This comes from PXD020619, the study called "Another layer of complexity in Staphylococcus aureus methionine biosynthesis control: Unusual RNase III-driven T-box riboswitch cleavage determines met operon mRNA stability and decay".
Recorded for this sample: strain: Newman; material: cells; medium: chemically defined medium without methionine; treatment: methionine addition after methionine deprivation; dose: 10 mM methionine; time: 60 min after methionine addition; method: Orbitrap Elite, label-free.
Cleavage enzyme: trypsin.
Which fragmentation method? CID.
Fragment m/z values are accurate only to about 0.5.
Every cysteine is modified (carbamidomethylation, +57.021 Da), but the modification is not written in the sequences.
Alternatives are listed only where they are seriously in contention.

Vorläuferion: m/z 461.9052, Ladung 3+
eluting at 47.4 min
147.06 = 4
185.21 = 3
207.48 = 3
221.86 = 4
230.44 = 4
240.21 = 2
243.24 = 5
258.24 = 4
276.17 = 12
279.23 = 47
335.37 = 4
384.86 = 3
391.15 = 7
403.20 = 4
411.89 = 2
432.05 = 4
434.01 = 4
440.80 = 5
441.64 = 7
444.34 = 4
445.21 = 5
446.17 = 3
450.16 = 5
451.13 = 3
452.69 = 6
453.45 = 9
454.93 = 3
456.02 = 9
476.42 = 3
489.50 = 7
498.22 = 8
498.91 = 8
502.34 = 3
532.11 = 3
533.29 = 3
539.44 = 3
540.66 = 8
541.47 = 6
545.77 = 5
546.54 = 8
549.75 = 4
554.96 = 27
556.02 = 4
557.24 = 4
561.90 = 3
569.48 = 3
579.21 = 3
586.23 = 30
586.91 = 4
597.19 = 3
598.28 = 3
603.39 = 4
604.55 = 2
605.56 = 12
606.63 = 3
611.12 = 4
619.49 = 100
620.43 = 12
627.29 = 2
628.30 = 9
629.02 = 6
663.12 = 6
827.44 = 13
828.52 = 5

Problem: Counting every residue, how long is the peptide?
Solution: 11 residues.

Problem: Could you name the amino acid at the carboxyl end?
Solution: Lysine [K].

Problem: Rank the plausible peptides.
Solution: RREDGFFSLEK
Confidence: 0.99

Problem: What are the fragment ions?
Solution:
y(1)	147.06
y(2)	276.17
y(4)	476.42
y(7)	827.44
b(4) 2+	279.23
b(9) 2+	554.96
b(10) 2+	619.49
parent-H2O 3+	456.02
y(7) iso1	828.52

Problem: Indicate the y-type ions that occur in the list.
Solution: y1, y2, y4 and y7.